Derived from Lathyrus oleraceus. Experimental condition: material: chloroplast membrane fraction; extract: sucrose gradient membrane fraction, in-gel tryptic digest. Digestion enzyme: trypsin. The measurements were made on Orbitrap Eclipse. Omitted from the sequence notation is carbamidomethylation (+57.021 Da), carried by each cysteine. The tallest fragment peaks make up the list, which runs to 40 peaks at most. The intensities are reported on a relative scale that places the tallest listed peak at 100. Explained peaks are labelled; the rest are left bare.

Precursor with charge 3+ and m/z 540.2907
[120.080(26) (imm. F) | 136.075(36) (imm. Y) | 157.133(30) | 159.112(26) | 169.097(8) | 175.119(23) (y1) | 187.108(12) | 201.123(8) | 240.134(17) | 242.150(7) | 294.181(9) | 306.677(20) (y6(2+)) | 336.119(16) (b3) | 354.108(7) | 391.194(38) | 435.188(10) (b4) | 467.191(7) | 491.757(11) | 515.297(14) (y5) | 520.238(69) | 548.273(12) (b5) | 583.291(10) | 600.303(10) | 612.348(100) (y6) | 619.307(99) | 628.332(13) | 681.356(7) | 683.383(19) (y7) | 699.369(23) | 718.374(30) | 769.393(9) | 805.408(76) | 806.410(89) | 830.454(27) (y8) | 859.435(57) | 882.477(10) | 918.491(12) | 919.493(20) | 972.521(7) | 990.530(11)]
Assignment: DGYVLLQFAPSVGPR
Probability correct: 99%
Formula: C75H115N19O21 | Share of listed intensity explained: 29% | Cleavages seen: 8 of 14 | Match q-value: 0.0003 | Protein match: Single-stranded DNA-binding protein WHY1, chloroplastic (KIW84_043919, A0A9D4XJA7) | Location: 119-133 | Species: Pisum sativum | Residues whose order the peaks leave open: D1-Y3, L6-Q7, S11-P14